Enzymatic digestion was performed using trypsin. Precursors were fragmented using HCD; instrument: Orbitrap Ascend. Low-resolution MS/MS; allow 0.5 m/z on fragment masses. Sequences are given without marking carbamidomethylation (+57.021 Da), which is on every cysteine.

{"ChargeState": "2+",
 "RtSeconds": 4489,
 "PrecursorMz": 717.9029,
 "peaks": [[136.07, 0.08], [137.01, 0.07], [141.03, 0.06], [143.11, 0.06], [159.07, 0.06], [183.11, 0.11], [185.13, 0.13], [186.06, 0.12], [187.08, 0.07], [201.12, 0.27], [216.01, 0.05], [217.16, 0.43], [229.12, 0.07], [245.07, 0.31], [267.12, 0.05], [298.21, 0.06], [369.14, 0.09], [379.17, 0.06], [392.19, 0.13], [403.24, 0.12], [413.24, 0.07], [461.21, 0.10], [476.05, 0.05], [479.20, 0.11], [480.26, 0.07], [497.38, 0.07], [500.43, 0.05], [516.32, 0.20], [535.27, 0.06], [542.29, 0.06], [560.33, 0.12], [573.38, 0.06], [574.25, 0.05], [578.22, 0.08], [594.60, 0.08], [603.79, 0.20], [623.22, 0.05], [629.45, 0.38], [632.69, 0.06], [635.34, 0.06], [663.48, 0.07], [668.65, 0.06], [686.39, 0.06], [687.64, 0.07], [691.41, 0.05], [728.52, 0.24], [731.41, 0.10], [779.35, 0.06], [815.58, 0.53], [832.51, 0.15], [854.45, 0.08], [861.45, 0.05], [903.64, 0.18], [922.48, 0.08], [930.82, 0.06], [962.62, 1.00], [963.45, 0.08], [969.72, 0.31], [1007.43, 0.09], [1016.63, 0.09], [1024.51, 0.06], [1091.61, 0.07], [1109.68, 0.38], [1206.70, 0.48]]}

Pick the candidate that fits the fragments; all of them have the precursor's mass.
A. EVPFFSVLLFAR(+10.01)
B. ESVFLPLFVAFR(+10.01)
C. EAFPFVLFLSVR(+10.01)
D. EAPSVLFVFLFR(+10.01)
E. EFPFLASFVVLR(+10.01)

The peptide is EVPFFSVLLFAR(+10.01) (A).

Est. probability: 0.99
Peak labels: y1 = 185.13 | y3 = 403.24 | y4 = 516.32 | y5 = 629.45 | y6 = 728.52 | y7 = 815.58 | y8 = 962.62 | y9 = 1109.68 | y10 = 1206.70 | y10(2+) = 603.79 | b2 = 229.12 | y9-18 = 1091.61 | a2 = 201.12 | a3 = 298.21 | y8 iso1 = 963.45